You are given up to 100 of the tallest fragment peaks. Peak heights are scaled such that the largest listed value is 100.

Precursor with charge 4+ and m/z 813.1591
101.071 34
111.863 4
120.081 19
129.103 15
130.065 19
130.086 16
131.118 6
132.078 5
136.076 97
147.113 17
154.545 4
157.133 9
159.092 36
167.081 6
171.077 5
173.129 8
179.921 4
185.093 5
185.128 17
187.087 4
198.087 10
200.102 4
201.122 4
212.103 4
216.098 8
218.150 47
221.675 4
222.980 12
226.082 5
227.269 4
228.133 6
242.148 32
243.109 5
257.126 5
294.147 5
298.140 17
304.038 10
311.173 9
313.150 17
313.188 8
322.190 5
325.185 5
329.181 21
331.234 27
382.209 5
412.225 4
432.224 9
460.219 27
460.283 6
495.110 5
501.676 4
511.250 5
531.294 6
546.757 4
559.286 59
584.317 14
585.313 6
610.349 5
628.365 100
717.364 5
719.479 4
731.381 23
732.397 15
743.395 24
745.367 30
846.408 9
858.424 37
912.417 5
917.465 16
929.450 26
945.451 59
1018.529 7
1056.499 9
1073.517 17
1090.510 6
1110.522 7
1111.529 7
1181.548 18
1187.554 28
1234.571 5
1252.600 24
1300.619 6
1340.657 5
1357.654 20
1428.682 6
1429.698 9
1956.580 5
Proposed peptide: PSGAFVWTTYAALQSLQAGLNQSDDPAEIAK
Match confidence: confident
Not ruled out: none close
Calculated mass: 3248.5990 Da
Share of listed intensity explained: 80%
Bonds covered: 22 of 30
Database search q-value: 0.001
Neutral mass: 3248.607 Da
Specificity: one end was not made by the enzyme
Residues whose order the peaks leave open: P1-S2, G3-A4, T9-Y10, L13-Q17, P26-A27
Peak annotations: 101.07 = imm Q | 120.08 = imm F | 129.10 = y1-H2O | 130.09 = y1-NH3 | 136.08 = imm Y | 147.11 = y1 | 157.13 = internal AL-CO | 159.09 = imm W | 167.08 = b2-H2O | 185.09 = b2 | 185.13 = internal AL | 198.09 = internal QS-H2O | 200.10 = internal QA | 201.12 = y2-NH3 | 216.10 = internal QS | 218.15 = y2 | 228.13 = internal LN | 242.15 = internal LQ | 243.11 = internal NQ | 257.13 = internal QAG | 298.14 = internal PAE | 311.17 = internal LQS-H2O | 313.15 = b4 | 313.19 = internal ALQ | 329.18 = internal LQS | 331.23 = y3 | 432.22 = a5 | 460.22 = b5 | 460.28 = y4 | 531.29 = a6 | 559.29 = b6 | 610.35 = y6-H2O | 628.37 = y6 | 743.40 = y7 | 745.37 = b7 | 846.41 = b8 | 858.42 = y8 | 929.45 = b9-H2O | 945.45 = y9 | 1056.50 = y10-NH3 | 1073.52 = y10 | 1110.52 = b10 | 1111.53 = b10+i | 1181.55 = b11 | 1187.55 = y11 | 1234.57 = b12-H2O | 1252.60 = b12 | 1300.62 = y12 | 1357.65 = y13 | 1428.68 = y14

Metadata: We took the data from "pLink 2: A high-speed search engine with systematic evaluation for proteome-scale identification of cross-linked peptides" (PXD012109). The sample is from Escherichia coli. Conditions of this sample: material: periplasmic proteins; medium: M9 medium; mixed: unlabeled and 15N-labeled cells; fraction: 7. Digested with trypsin. Which instrument and fragmentation? Q Exactive and HCD.